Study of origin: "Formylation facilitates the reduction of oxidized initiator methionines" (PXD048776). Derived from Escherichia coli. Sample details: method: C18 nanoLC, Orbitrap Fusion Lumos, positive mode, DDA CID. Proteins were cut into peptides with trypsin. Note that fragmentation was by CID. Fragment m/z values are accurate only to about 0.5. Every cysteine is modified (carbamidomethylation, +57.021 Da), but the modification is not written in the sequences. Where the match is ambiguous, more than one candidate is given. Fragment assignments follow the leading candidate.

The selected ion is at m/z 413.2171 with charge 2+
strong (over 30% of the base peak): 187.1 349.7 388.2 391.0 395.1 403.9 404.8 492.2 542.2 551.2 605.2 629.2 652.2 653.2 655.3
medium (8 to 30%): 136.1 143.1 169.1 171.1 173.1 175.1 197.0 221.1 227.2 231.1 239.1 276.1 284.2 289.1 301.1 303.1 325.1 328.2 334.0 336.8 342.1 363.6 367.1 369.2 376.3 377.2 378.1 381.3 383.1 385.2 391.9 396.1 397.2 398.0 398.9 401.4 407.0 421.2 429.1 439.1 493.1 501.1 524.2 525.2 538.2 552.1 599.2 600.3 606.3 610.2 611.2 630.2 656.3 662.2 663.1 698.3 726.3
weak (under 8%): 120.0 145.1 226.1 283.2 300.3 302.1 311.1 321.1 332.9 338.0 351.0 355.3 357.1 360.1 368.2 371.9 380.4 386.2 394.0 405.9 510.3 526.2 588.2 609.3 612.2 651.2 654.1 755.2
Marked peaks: precursor-H2O^2 (403.9); y4 (492.2); y5 (605.2); y6 (662.2); b2 (221.1); b3 (334.0); y5^2 (303.1); y4 isotope (493.1); y3 (421.2); y5 isotope (606.3); y6 isotope (663.1); y1 (175.1); y5-NH3 (588.2); b6 (651.2)
Assignment: YGLAM[Oxidation]VR (98%)
Monoisotopic mass: 824.4215 Da; Error: -2.2 ppm; Cleavages seen: 5 of 6; Precursor neutral mass: 824.420 Da